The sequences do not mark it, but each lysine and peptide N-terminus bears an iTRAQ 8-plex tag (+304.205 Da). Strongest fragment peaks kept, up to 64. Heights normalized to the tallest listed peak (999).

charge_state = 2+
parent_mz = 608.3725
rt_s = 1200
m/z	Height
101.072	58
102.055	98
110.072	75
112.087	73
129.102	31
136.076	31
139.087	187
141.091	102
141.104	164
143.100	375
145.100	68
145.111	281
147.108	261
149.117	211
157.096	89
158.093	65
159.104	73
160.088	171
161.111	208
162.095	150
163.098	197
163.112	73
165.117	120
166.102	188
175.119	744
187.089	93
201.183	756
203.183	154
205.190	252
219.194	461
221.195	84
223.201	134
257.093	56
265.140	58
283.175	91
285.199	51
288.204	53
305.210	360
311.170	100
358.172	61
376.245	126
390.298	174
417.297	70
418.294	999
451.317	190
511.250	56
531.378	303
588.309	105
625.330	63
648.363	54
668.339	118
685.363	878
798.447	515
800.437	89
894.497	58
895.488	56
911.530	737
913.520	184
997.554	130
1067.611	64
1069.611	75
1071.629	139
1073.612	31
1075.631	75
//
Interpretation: IIPGGVAER
Match confidence: 75%
Lower-ranked matches: IIPGGIADR - 20%
Neutral mass: 1214.730 Da
Identified fragments (best match):
b1: 418.294
y7: 685.363
y1: 175.119
y8: 798.447
cleaved tag: 305.210
b2: 531.378
a1: 390.298
y7-NH3: 668.339
y6: 588.309
internal-PGGV: 311.170
immonium E: 102.055
immonium R-NH3: 112.087
y1-NH3: 158.093
y3-NH3: 358.172
internal-PGGVAE: 511.250

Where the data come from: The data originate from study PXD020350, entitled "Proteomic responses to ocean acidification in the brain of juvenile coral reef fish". Organism of origin: Acanthochromis polyacanthus. Sample conditions: material: whole brain; time: juvenile, 5 weeks old; extract: protein, tryptic peptides, SCX fractionated; mixed channels: control and elevated CO2 (short-term, long-term, inter-generational) for sensitive and tolerant parental phenotypes. The proteins underwent trypsin digestion. Spectrometer: Q Exactive HF.